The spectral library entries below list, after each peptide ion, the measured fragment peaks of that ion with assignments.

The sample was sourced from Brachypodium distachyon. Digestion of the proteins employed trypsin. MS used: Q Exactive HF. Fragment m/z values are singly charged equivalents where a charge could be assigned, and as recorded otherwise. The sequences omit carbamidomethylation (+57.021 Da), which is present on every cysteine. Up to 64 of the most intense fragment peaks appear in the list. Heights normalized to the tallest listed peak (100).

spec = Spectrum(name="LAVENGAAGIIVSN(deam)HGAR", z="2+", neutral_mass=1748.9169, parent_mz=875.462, mass=[129.102, 130.087, 147.113, 157.134, 171.113, 175.119, 185.129, 201.125, 218.151, 229.117, 234.145, 239.176, 244.166, 282.147, 284.197, 300.155, 303.177, 351.164, 355.125, 365.219, 369.181, 373.201, 413.241, 422.203, 428.217, 436.255, 440.230, 446.225, 507.291, 511.251, 532.327, 561.342, 594.326, 612.333, 624.335, 638.414, 641.310, 642.298, 658.323, 659.321, 669.848, 721.390, 740.385, 741.371, 853.462, 854.454, 858.444, 880.427, 967.544, 1023.577, 1024.563, 1025.554, 1094.614, 1095.597, 1166.639, 1223.661, 1305.691, 1337.697, 1338.689, 1339.672, 1466.749, 1467.728, 1566.796, 1749.920], relInt=[22, 6, 12, 12, 5, 14, 48, 5, 7, 12, 25, 10, 5, 8, 21, 6, 10, 10, 5, 26, 5, 8, 9, 33, 6, 10, 54, 37, 5, 63, 6, 10, 7, 5, 5, 15, 10, 18, 5, 6, 6, 23, 13, 25, 15, 43, 11, 5, 9, 15, 39, 15, 6, 35, 18, 27, 39, 12, 23, 16, 5, 26, 9, 100], annotation=["", "", "", "a2", "", "y1", "b2", "", "", "", "", "", "", "internal-AVE-H2O", "b3", "internal-AVE", "y3", "", "", "", "", "", "b4", "", "", "", "y4", "", "", "", "", "", "", "y13²⁺", "", "", "", "y6", "", "", "", "", "", "y7", "", "y8", "", "", "y9", "", "y10", "", "", "y11", "y12", "y13", "", "y14", "", "", "y15", "", "", ""])
Confidence: 0.90